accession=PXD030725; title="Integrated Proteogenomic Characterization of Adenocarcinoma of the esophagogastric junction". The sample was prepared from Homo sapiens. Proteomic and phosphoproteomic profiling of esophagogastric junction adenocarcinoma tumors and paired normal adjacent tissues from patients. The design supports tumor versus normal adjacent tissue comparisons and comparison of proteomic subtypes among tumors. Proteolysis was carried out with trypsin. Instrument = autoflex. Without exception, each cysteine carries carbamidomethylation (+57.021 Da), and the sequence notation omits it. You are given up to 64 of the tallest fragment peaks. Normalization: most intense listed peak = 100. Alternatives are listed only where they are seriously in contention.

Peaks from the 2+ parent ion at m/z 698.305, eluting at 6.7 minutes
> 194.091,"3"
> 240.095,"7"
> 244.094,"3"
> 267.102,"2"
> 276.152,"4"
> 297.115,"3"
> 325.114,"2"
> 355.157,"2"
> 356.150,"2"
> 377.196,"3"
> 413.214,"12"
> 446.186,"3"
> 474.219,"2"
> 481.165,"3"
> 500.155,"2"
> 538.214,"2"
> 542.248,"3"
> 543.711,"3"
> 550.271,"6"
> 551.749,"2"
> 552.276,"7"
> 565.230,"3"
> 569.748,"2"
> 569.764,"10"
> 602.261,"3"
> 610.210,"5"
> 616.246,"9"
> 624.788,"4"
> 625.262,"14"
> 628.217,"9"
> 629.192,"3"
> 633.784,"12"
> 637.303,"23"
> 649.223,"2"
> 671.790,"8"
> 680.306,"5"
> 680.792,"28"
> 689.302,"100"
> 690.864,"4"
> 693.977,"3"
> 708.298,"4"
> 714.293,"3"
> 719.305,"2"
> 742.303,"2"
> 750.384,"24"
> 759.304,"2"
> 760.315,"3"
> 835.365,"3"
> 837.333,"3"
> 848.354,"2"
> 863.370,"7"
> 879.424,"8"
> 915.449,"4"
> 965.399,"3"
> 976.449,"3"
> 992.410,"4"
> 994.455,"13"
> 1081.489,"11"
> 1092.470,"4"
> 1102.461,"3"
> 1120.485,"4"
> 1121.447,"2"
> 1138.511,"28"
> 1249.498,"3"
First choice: EQGSDEISHHEK
How sure: 99%
PTMs: none; Calculated mass: 1394.6062 Da; Share of listed intensity explained: 69%; Backbone bonds with an ion: 11 of 11; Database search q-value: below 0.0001; Protein: Caldesmon (CALD1, Q05682); Residues: 245-256; Taxon: Homo sapiens; Observed mass: 1394.595 Da; Order taken from the database: none
What each peak is:
| m/z | ion |
|---|---|
| 240.10 | b(2)-H2O |
| 276.15 | y(2) |
| 297.12 | b(3)-H2O |
| 413.21 | y(3) |
| 500.16 | b(5)-NH3 |
| 550.27 | y(4) |
| 569.76 | y(10)++ |
| 616.25 | b(11)-H2O++ |
| 624.79 | y(11)-H2O++ |
| 625.26 | b(11)++ |
| 628.22 | b(6)-H2O |
| 633.78 | y(11)++ |
| 637.30 | y(5) |
| 689.30 | precursor-H2O++ |
| 742.30 | b(7)-NH3 |
| 750.38 | y(6) |
| 759.30 | b(7) |
| 879.42 | y(7) |
| 965.40 | b(9)-H2O |
| 976.45 | y(8)-H2O |
| 994.46 | y(8) |
| 1081.49 | y(9) |
| 1092.47 | a(10) |
| 1102.46 | b(10)-H2O |
| 1120.49 | b(10) |
| 1138.51 | y(10) |
| 1249.50 | b(11) |